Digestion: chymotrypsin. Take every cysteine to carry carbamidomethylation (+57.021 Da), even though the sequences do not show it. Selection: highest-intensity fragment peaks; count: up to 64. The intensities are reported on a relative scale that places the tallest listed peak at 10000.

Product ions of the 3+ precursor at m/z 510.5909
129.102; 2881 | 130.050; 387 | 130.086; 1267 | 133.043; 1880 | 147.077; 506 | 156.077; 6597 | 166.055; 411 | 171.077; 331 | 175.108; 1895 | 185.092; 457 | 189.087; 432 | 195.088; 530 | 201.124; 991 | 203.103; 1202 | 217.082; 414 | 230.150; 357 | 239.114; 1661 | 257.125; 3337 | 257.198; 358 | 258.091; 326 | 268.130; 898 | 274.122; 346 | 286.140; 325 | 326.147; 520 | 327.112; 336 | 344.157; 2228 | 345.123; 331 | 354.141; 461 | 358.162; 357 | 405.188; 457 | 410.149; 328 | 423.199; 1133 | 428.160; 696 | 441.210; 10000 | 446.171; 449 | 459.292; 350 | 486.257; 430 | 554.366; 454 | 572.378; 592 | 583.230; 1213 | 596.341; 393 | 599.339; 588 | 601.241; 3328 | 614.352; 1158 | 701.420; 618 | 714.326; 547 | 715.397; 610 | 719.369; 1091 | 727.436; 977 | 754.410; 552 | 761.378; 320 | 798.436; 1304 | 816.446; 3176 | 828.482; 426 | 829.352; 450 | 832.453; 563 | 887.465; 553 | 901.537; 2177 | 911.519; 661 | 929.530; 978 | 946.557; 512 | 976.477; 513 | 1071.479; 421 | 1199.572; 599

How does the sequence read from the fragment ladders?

With a charge of 3+, the precursor at m/z 510.5909 amounts to 1528.751 Da as a neutral molecule.

The y-ion series, read from the C-terminus, with a start of 19.018 (water plus a proton):
y1 156.077: +137.059 = H
y2 257.125: +101.048 = T
y3 344.157: +87.032 = S
y4 441.210: +97.053 = P
y5 601.241: +160.031 = C(+57.02)
y6 714.326: +113.085 = L/I
y7 829.352: +115.026 = D
y9 1071.479: +242.127 = a gap consistent with E + L/I, or K + N
y10 1199.572: +128.093 = K
Difference between MH+ and the last y ion: 330.19 = a stretch that the mass alone does not identify

b-ion series, N-terminus onward, starting at 1.007 (a proton):
b2 203.103: +202.096 = a gap consistent with A + M, or T + T
b4 459.292: +256.189 = perhaps K + K
b5 572.378: +113.086 = L/I
b6 701.420: +129.042 = E
b7 816.446: +115.026 = D
b8 929.530: +113.084 = L/I

Between the cleavages of b 203.103 and y 1199.572, by the precursor mass: 128.09 = K

What the steps support is [202.096 Da]KKLEDLCPSTH; they leave the rest open. Leu and Ile weigh the same, so both are written L.

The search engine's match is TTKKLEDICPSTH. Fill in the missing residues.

202.096 Da is TT, whose residues add up to 202.095.
Peptide mass: 1528.756 Da (calculated).

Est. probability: 0.99
Peak annotations: {"156.08": "y1+", "257.13": "y2+", "344.16": "y3+", "441.21": "y4+", "601.24": "y5+", "714.33": "y6+", "829.35": "y7+", "1071.48": "y9+", "1199.57": "y10+", "203.10": "b2+", "459.29": "b4+", "230.15": "b4++", "572.38": "b5+", "701.42": "b6+", "816.45": "b7+", "929.53": "b8+", "239.11": "y2-H2O+", "326.15": "y3-H2O+", "423.20": "y4-H2O+", "583.23": "y5-H2O+", "185.09": "b2-H2O+", "554.37": "b5-H2O+", "798.44": "b7-H2O+", "911.52": "b8-H2O+", "175.11": "a2+", "901.54": "a8+", "171.08": "internal-ST-H2O", "189.09": "internal-ST", "257.20": "internal-KK", "258.09": "internal-CP", "268.13": "internal-PST-H2O", "274.12": "internal-IC", "286.14": "internal-PST", "327.11": "internal-CPS-H2O", "345.12": "internal-CPS", "358.16": "internal-LED", "446.17": "internal-CPST", "486.26": "internal-KLED", "133.04": "imm. C(cam)"}